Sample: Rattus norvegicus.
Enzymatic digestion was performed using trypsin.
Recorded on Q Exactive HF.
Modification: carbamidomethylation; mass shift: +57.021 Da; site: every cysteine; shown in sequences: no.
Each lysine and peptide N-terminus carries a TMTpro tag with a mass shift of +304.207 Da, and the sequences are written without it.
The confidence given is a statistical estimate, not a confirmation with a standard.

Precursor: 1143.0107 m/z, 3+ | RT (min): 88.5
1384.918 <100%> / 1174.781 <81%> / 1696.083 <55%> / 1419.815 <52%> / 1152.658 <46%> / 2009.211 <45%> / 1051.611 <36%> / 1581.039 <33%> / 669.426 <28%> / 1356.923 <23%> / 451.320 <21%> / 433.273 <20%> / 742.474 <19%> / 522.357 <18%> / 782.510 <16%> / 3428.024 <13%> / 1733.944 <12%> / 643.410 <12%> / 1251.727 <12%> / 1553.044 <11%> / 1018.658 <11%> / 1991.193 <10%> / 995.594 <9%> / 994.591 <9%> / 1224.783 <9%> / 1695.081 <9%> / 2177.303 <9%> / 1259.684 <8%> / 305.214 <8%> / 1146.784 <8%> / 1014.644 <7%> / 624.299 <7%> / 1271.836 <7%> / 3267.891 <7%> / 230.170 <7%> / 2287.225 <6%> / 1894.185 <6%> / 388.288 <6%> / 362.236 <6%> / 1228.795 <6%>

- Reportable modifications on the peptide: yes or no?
  No reportable modification.

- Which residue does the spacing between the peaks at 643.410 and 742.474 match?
  It works out to 99.064, which fits valine (V) (residue mass 99.068).

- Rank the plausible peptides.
  * GAPLVKPLPVNPTDPAVTGPDIFAK (high, 99%)

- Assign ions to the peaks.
  451.320 -> y1 | 522.357 -> y2 | 669.426 -> y3 | 782.510 -> y4 | 994.591 -> y6 | 1051.611 -> y7 | 1152.658 -> y8 | 1251.727 -> y9 | 1419.815 -> y11 | 362.236 -> b1 | 433.273 -> b2 | 643.410 -> b4 | 742.474 -> b5 | 1174.781 -> b6 | 1271.836 -> b7 | 1384.918 -> b8 | 1581.039 -> b10 | 1695.081 -> b11 | 1991.193 -> b14-NH3 | 995.594 -> b14-H2O 2+ | 1146.784 -> a6 | 1356.923 -> a8 | 1553.044 -> a10 | 624.299 -> int. PVNPTD | 305.214 -> cleaved tag

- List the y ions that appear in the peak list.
  y1, y2, y3, y4, y6, y7, y8, y9 and y11.

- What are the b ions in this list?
  b1, b2, b4, b5, b6, b7, b8, b10 and b11.

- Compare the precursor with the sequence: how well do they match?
  Computed m/z 1143.0109, giving -0.2 ppm error.

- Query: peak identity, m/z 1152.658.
  m/z 1152.658, ion y8, the last 8 residues (TGPDIFAK), charge 1+.